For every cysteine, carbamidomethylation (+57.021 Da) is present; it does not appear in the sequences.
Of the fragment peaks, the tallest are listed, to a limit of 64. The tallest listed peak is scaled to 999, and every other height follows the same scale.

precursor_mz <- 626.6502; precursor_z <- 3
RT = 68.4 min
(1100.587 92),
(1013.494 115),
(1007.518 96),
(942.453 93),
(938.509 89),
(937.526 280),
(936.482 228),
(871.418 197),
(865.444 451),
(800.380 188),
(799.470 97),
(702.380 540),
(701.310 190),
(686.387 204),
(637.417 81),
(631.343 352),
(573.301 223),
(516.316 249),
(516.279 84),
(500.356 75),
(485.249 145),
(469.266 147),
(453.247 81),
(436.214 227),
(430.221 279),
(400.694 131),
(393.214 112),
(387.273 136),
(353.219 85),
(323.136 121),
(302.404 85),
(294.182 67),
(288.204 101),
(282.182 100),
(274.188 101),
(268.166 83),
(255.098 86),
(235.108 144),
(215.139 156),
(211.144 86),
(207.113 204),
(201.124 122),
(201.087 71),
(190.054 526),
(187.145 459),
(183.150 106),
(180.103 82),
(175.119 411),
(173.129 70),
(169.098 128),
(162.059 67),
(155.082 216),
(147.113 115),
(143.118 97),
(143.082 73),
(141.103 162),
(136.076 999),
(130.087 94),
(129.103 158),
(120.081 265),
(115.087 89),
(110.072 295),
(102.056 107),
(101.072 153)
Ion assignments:
  102.056 imm(E)
  115.087 AA-CO internal
  136.076 imm(Y)
  143.082 AA internal
  175.119 y1
  201.087 AE internal
  207.113 AY-CO internal
  235.108 AY internal
  274.188 y2
  387.273 y3
  400.694 b6 2+
  436.214 b7 2+
  516.316 y4
  631.343 y5
  701.310 b5
  702.380 y6
  800.380 b6
  865.444 y7
  871.418 b7
  936.482 y8
  942.453 b8
  1007.518 y9
  1013.494 b9
Assignment: K[GG]AEEEVAAAYADELVR
ID confidence: 99%
Molecular formula: C80H128N22O30
Theoretical neutral mass: 1876.9167 Da
Precursor error: +6.4 ppm
Matched intensity: 47%
Backbone bonds with an ion: 11 of 15
Protein match: E3 ubiquitin-protein ligase RNF216 (RNF216, Q9NWF9)
Location: 589-604
Order not fixed by the main ion series: K1-E5

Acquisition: Sample origin: Homo sapiens. Recorded for this sample: strain: U2OS; material: cells; treatment: MG132 (proteasome inhibitor); dose: 10 µM; time: 4 h; medium: DMEM with 10% fetal bovine serum; extract: diGly (K-ε-GG) antibody enrichment; fraction: pool P2. Digestion: trypsin. How were the spectra acquired? On Q Exactive, using HCD.